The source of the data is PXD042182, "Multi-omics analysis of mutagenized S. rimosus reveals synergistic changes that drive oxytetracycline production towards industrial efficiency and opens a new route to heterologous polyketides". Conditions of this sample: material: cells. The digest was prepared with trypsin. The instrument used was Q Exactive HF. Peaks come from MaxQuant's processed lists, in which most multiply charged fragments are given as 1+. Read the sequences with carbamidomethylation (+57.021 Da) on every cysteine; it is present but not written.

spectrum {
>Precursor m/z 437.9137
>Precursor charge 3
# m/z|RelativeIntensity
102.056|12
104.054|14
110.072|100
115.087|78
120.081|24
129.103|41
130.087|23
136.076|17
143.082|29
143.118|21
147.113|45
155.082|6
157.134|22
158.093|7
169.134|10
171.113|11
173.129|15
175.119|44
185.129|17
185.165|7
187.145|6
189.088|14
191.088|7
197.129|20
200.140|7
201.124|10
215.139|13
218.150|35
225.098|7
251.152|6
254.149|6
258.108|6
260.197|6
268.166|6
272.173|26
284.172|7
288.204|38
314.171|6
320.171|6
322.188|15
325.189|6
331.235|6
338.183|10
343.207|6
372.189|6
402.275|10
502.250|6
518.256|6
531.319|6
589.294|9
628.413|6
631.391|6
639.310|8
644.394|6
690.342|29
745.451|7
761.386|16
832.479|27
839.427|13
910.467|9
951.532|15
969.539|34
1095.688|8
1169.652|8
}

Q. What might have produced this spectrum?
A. AASLHSTLEAIAK - firm

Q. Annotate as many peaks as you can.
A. 102.056 (imm(E)), 110.072 (imm(H)), 115.087 (a2+), 129.103 (y1-H2O+), 130.087 (y1-NH3+), 143.082 (b2+), 147.113 (y1+), 157.134 (internal AI-CO), 185.129 (internal AI), 187.145 (internal TL-CO), 189.088 (internal ST), 197.129 (internal TL-H2O), 200.140 (y2-H2O+), 201.124 (y2-NH3+), 215.139 (internal TL), 218.150 (y2+), 225.098 (internal HS), 251.152 (internal LH), 314.171 (internal LEA), 320.171 (internal SLH-H2O), 325.189 (b4-H2O+), 331.235 (y3+), 338.183 (internal SLH), 402.275 (y4+), 531.319 (y5+), 644.394 (y6+), 745.451 (y7+), 832.479 (y8+), 910.467 (b9+), 951.532 (y9-H2O+), 969.539 (y9+), 1169.652 (y11+)

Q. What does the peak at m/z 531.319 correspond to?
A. Peak m/z 531.319 -> y5+: the last 5 residues (EAIAK), charge 1+.